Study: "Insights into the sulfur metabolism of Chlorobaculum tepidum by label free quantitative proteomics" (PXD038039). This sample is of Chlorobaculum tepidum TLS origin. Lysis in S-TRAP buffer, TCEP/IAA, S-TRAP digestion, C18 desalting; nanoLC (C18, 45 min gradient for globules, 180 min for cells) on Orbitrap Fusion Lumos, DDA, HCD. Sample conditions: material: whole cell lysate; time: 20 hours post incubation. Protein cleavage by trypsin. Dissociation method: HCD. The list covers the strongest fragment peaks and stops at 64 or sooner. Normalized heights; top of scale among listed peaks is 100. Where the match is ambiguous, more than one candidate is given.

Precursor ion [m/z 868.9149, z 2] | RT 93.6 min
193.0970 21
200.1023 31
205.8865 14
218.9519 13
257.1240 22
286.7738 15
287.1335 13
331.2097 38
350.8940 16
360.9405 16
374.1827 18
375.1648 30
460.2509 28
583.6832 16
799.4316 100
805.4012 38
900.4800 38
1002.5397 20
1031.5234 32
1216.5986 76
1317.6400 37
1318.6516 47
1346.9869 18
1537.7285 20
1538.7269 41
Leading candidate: QAGYTGQMTPLEEGVR (0.99)
Modified residues: none | Chemical formula: C73H117N21O26S | Explained intensity: 64% | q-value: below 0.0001 | Organism: Chlorobaculum tepidum | Stretches of unproven order: Q1-A2, G6-Q7, P10-E12, G14-R16
Annotated peaks:
200.1023 b2
257.1240 b3
287.1335 internal TGQ
331.2097 y3
460.2509 y4
799.4316 y7
900.4800 y8
1031.5234 y9
1216.5986 y11
1317.6400 y12
1318.6516 y12 isotope
1537.7285 y14